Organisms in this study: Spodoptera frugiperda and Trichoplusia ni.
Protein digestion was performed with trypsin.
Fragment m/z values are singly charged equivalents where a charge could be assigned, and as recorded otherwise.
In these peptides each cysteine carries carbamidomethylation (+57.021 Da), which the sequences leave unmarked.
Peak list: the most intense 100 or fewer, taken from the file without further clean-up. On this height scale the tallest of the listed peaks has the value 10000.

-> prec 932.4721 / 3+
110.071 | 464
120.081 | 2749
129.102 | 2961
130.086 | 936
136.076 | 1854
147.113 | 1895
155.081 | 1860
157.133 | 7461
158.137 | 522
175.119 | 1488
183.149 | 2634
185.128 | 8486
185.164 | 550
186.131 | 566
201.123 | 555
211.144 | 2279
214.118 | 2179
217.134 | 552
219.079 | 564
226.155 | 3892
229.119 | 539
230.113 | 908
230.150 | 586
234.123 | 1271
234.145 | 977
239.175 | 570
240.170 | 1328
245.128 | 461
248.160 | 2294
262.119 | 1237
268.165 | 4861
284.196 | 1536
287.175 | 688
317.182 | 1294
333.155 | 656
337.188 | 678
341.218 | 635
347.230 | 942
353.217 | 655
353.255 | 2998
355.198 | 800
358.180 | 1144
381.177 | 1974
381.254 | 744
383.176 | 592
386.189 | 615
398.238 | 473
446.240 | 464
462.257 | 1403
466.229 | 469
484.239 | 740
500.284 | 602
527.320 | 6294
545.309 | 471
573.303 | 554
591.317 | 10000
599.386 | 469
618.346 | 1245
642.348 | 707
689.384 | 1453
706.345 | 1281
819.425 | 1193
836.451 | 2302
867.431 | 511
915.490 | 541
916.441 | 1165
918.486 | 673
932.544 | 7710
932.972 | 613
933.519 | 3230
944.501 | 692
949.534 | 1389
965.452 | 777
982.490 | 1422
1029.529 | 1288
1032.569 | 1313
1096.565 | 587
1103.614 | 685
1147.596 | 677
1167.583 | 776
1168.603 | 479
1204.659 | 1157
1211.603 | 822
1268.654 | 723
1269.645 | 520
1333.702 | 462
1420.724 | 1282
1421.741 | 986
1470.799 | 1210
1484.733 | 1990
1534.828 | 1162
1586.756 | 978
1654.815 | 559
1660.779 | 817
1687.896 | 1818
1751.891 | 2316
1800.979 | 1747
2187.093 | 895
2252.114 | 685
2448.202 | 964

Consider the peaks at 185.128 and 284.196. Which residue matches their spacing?
The residue matching the gap of 99.068 is valine (V), residue mass 99.068.

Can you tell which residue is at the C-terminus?
Residue: lysine (K).

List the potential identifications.
ALVNFSEDCPKPILTQYLDPLM(ox)SK - confident, 99%

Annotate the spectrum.
120.081 imm(F), 129.102 y1-H2O, 130.086 y1-NH3, 136.076 imm(Y), 147.113 y1, 157.133 a2, 158.137 a2 iso1, 185.128 b2, 186.131 b2 iso1, 234.145 y2, 284.196 b3, 317.182 y3-CH4SO, 358.180 int. PLM(ox), 381.177 y3, 386.189 int. CPK, 398.238 b4, 527.320 y5-CH4SO, 545.309 b5, 573.303 y5-H2O, 591.317 y5, 642.348 y6-CH4SO, 706.345 y6, 819.425 y7, 982.490 y8, 1147.596 y10-CH4SO, 1211.603 y10, 1420.724 y12-NH3, 1534.828 y13, 2187.093 b19-H2O, 2448.202 y21-CH4SO

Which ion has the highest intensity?
Identity of m/z 591.317: y5 - the last 5 residues (PLMSK), charge 1+.

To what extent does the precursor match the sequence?
The m/z calculates to 932.4713, so the error is +0.8 ppm.